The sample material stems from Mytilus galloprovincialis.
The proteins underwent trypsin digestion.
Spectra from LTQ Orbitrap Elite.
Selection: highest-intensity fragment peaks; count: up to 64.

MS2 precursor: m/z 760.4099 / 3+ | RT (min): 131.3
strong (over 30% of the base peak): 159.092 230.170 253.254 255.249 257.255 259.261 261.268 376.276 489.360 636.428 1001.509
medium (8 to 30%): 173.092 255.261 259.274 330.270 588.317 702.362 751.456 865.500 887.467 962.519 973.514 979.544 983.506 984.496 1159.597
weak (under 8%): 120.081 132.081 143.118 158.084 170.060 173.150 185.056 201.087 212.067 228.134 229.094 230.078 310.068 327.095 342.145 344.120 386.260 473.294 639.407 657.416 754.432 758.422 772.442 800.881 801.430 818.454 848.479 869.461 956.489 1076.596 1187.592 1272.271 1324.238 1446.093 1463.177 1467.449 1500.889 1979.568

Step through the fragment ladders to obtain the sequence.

The uncharged mass of the precursor at m/z 760.4099 (3+) is 2278.208 Da.

The y ions, taken from the C-terminus, build up from water plus a proton (19.018):
y1 376.276: +357.258 = K(+229.16)
y2 489.360: +113.084 = L/I
y3 636.428: +147.068 = F
y4 751.456: +115.028 = D
y5 865.500: +114.044 = N
y6 979.544: +114.044 = N
How far from the last y ion to MH+? 1299.67 = a gap (residues unknown)

With a proton (1.007) as the starting point, the b ladder from the N-terminus reads:
b2 201.087: +200.080 = a gap that could be A + E
b4 657.416: +456.329 = a gap that could be K(+229.16) + V
b5 772.442: +115.026 = D
b6 887.467: +115.025 = D
b7 1001.509: +114.042 = N
b8 1187.592: +186.083 = W

Joining the ladders at b 1187.592 and y 979.544: 113.09 = L/I

Result: <200.080><456.329>DDNWLNNDFLK[TMT6plex], incomplete where a mass is shown. Mass does not tell L from I, so L stands for either.

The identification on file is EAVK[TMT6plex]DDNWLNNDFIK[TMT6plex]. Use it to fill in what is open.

EA accounts for the 200.080 gap (calc. 200.080).
VK[TMT6plex] accounts for the 456.329 gap (calc. 456.326).
The whole peptide comes to 2278.200 Da, against 2278.208 measured.

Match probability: 99%
Explained peaks: 159.09 is W immonium | 376.28 is y1 | 230.17 is intact tag | 636.43 is y3 | 1001.51 is b7 | 489.36 is y2 | 887.47 is b6 | 979.54 is y6 | 751.46 is y4 | 702.36 is internal K[TMT6plex]DDN | 865.50 is y5 | 588.32 is internal K[TMT6plex]DD | 973.51 is a7 | 983.51 is b7-H2O | 1159.60 is a8 | 962.52 is y6-NH3 | 173.09 is a2 | 201.09 is b2 | 657.42 is b4 | 869.46 is b6-H2O | 230.08 is internal DN | 229.09 is internal NN | 639.41 is b4-H2O | 772.44 is b5 | 120.08 is F immonium | 473.29 is internal K[TMT6plex]D | 848.48 is y5-NH3 | 754.43 is b5-H2O | 1187.59 is b8 | 344.12 is internal NND | 228.13 is internal LN